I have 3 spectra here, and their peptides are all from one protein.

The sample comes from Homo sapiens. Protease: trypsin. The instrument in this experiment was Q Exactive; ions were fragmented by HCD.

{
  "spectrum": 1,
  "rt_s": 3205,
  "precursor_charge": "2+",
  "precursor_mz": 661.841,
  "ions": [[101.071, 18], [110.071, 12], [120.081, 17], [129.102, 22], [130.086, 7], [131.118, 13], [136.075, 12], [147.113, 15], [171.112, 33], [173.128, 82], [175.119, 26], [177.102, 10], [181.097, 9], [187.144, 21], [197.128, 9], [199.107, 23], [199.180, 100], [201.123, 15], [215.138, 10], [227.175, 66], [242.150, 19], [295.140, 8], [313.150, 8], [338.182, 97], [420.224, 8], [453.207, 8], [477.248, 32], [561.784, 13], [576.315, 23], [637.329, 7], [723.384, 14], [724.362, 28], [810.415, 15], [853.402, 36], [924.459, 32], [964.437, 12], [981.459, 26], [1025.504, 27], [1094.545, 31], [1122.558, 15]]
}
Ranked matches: {"SLPTNSFVGC[Carbamidomethyl]LK": 0.99}
Annotation:
ion	m/z
imm(F)	120.081
y1-H2O	129.102
y1-NH3	130.086
y1	147.113
a2	173.128
b2	201.123
internal PTN-H2O	295.140
internal PTN	313.150
y3	420.224
y4	477.248
y10++	561.784
y5	576.315
y6	723.384
y7	810.415
y8	924.459
y9	1025.504
y10	1122.558

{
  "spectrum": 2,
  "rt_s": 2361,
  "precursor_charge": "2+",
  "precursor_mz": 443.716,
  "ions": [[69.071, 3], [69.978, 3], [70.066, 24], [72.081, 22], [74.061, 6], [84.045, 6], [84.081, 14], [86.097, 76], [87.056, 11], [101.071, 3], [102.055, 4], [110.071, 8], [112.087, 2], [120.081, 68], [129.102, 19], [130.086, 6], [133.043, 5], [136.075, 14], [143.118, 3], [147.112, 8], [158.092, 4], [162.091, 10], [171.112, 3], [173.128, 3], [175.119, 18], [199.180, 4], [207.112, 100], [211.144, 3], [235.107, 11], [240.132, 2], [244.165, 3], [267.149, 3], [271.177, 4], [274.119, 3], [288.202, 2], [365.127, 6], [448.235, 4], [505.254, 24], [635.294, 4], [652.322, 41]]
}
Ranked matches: {"SFFGC[Carbamidomethyl]LR": 0.99}
Annotation:
ion	m/z
imm(L/I)	86.097
imm(R-NH3)	112.087
imm(F)	120.081
imm(C(cam))	133.043
y1-NH3	158.092
y1	175.119
a2	207.112
b2	235.107
y2-NH3	271.177
internal C[Carbamidomethyl]L	274.119
y2	288.202
internal FGC[Carbamidomethyl]	365.127
y3	448.235
y4	505.254
y5-NH3	635.294
y5	652.322

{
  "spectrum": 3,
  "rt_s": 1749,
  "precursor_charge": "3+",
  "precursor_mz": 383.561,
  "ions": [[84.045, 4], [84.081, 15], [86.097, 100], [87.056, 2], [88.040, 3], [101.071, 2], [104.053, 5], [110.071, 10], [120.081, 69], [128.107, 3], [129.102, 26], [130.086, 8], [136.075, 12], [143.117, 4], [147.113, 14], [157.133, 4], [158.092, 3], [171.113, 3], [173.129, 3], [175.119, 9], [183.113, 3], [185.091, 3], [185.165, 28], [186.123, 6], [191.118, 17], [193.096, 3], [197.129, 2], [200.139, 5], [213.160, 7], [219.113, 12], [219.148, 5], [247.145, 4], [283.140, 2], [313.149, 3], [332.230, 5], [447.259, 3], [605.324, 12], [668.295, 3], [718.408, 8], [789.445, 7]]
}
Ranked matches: {"LVFALGTDGKK": 0.99}
Annotation:
ion	m/z
imm(K-NH3)	84.081
imm(L/I)	86.097
imm(D)	88.040
imm(F)	120.081
y1-H2O	129.102
y1-NH3	130.086
internal LG-CO	143.117
y1	147.113
internal LG	171.113
a2	185.165
internal GK	186.123
internal FA-CO	191.118
b2	213.160
internal FA	219.113
internal VF-CO	219.148
internal VF	247.145
y3	332.230
y4	447.259
y6	605.324
y7	718.408
y8	789.445

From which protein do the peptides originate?
Laminin subunit alpha-3 (LAMA3, Q16787).